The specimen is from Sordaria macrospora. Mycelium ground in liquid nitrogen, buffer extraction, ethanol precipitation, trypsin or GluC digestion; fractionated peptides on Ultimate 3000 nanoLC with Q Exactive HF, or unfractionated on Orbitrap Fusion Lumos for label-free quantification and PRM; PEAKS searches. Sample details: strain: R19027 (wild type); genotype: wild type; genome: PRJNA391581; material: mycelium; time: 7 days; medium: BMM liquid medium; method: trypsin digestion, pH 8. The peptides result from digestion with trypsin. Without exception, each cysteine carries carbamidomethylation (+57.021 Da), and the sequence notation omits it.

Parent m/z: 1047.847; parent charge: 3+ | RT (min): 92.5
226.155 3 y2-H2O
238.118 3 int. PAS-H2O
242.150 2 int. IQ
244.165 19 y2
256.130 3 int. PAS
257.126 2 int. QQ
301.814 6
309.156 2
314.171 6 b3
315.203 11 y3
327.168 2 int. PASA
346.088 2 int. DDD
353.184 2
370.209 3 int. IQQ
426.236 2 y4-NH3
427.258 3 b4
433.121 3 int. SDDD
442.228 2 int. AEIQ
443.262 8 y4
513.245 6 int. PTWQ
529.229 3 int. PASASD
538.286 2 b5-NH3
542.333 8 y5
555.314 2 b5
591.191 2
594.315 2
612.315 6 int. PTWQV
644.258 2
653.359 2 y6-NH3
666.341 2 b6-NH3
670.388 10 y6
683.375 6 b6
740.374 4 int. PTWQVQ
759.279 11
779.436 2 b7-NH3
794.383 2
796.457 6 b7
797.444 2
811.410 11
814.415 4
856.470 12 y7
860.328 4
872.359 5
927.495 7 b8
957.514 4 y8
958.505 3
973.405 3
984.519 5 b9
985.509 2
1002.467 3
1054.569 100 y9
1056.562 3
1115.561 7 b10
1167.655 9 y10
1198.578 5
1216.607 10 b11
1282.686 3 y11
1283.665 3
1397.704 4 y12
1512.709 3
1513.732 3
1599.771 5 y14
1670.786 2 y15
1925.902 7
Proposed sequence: LAEIQQLMGMTPASASDDDLPTWQVQAPK
How sure: near certain
Mods: none
Formula: C136H217N35O46S2
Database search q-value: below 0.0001
Protein's organism: Sordaria macrospora
Order not fixed by the main ion series: L1-E3, P12-S14, S16-D17, P28-K29